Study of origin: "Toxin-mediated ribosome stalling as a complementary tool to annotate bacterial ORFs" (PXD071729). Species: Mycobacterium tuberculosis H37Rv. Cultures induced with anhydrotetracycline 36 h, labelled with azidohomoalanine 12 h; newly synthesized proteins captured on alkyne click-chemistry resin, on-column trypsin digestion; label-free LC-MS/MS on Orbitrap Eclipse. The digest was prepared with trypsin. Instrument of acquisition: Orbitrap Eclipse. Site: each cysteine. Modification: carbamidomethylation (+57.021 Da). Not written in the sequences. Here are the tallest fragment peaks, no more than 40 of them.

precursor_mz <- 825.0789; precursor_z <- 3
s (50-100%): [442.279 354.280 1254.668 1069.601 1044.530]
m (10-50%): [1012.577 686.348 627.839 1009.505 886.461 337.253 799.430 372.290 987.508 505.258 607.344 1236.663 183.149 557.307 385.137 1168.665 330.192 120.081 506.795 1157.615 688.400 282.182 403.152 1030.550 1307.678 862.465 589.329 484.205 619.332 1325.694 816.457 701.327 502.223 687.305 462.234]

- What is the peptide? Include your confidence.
  DADTVNAASGFVAPLGTSIEDPVAR (prob. 99%)

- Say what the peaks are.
  442.28 y4, 557.31 y5, 686.35 y6, 799.43 y7, 886.46 y8, 987.51 y9, 1044.53 y10, 1157.62 y11, 1254.67 y12, 627.84 y12^2+, 1325.69 y13, 403.15 b4, 502.22 b5, 687.31 b7, 1236.66 y12-H2O, 619.33 y12-NH3^2+, 1307.68 y13-H2O, 385.14 b4-H2O, 484.21 b5-H2O, 282.18 int. APL, 120.08 immonium F

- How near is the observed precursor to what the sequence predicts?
  The deviation from the calculated m/z of 825.0784 is +0.7 ppm.